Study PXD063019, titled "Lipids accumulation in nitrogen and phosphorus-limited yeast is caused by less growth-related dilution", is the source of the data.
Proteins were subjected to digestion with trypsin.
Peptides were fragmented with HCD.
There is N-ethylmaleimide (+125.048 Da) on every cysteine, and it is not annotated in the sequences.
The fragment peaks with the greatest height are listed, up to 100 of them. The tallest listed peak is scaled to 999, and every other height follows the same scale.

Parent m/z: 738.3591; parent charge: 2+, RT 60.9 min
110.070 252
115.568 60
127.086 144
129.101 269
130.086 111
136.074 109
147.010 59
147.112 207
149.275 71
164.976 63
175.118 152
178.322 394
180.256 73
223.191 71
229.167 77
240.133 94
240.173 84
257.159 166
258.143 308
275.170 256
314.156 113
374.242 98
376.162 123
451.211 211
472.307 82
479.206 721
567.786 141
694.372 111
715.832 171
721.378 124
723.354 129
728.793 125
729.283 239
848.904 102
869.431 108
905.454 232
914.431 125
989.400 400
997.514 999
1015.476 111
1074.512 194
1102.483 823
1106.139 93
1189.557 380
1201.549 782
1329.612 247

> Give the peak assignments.
  147.11 y_1
  275.17 y_2
  374.24 y_3
  997.51 y_9
  567.79 y_10²⁺
  479.21 b_3
  989.40 b_8
  1102.48 b_9
  1201.55 b_10
  1329.61 b_11
  129.10 y_1-H2O
  130.09 y_1-NH3
  257.16 y_2-H2O
  258.14 y_2-NH3
  314.16 a_2
  451.21 a_3
  110.07 Imm-H

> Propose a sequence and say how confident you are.
CIHPGCGALVQK 99%

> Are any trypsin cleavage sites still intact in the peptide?
No missed sites.